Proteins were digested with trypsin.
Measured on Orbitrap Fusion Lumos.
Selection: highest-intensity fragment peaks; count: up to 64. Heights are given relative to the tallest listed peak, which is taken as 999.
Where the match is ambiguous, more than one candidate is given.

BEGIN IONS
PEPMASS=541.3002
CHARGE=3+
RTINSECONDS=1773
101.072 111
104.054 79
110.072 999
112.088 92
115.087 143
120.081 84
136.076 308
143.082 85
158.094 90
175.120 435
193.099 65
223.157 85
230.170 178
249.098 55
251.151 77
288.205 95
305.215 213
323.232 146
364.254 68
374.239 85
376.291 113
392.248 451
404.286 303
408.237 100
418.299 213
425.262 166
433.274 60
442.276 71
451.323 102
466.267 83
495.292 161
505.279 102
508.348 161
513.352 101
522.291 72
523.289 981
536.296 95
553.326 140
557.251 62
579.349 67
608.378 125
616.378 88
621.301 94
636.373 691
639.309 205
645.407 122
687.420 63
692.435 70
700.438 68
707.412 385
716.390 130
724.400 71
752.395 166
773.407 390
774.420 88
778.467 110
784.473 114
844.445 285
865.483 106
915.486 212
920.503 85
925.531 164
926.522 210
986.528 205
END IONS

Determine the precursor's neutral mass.
1620.879 Da = 3 × (m/z − 1.00728).

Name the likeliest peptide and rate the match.
[TMTpro]-SMIAAAGYQHIR
Estimated probability: 99%

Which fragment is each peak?
  175.120 y1
  288.205 y2
  425.262 y3
  553.326 y4
  716.390 y5
  773.407 y6
  844.445 y7
  915.486 y8
  986.528 y9
  392.248 b1
  523.289 b2
  636.373 b3
  707.412 b4
  724.400 b11^2
  158.094 y1-NH3
  408.237 y3-NH3
  536.296 y4-NH3
  505.279 b2-H2O
  364.254 a1
  495.292 a2
  608.378 a3
  115.087 AA-CO internal
  143.082 AA internal
  223.157 HI-CO internal
  251.151 HI internal
  101.072 Imm-Q
  104.054 Imm-M
  110.072 Imm-H
  112.088 Imm-R-NH3
  136.076 Imm-Y
  305.215 tag ion
Likely also present: [TMTpro]-C[Carbamidomethyl]SSILLHGK[TMTpro] (3+), giving y1 451.323, b3 639.309, y3 645.407, b4 752.395, b5 865.483